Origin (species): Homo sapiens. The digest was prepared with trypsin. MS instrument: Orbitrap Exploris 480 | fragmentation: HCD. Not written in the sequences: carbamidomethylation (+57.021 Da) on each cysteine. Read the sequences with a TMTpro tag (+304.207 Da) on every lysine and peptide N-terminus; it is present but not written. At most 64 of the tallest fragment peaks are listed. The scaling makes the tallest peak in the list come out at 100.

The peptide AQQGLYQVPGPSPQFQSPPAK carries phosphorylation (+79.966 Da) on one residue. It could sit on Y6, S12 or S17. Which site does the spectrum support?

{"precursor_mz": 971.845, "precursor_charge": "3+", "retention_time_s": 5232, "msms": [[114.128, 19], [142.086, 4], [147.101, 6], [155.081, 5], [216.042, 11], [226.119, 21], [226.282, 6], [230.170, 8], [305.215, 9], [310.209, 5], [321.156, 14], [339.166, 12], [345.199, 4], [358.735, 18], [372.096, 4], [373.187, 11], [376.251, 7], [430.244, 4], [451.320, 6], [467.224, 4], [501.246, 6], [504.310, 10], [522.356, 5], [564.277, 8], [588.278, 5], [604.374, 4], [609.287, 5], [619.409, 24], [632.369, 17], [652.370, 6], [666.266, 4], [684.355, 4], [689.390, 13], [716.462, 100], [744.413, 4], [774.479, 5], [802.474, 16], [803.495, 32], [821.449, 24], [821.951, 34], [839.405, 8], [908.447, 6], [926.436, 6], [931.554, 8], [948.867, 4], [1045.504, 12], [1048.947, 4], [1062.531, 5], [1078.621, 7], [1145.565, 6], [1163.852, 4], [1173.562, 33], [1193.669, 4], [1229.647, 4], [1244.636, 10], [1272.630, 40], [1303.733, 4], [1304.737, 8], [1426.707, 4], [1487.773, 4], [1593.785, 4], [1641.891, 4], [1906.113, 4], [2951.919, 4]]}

Compatible with y13++ at 821.449, b7 at 1173.562 and b8 at 1272.630: Y6. Not compatible: S12. y5 at 803.495, b7 at 1173.562 and b8 at 1272.630 will fit Y6 but will not fit S17. Answer: Y6 (AQQGLY[+79.9663]QVPGPSPQFQSPPAK).

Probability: 99%
Fragment matches:
155.081: int. PG
216.042: imm Y(ph)
226.119: int. PQ
305.215: tag ion
310.209: y3++
339.166: int. PGPS
358.735: y4++
372.096: int. Y[+79.9663]Q
373.187: int. PQF
376.251: b1
451.320: y1
501.246: int. PQFQ
504.310: b2
522.356: y2
564.277: int. PGPSPQ
588.278: int. PQFQS
604.374: a3
619.409: y3
632.369: b3
652.370: y9++
689.390: b4
716.462: y4
744.413: y11++
774.479: a5
802.474: b5
803.495: y5
821.449: y13++
821.951: y13++ iso1
931.554: y6
1045.504: b6
1078.621: y7
1145.565: a7
1173.562: b7
1244.636: a8
1272.630: b8
1303.733: y9
1426.707: b10
1641.891: y13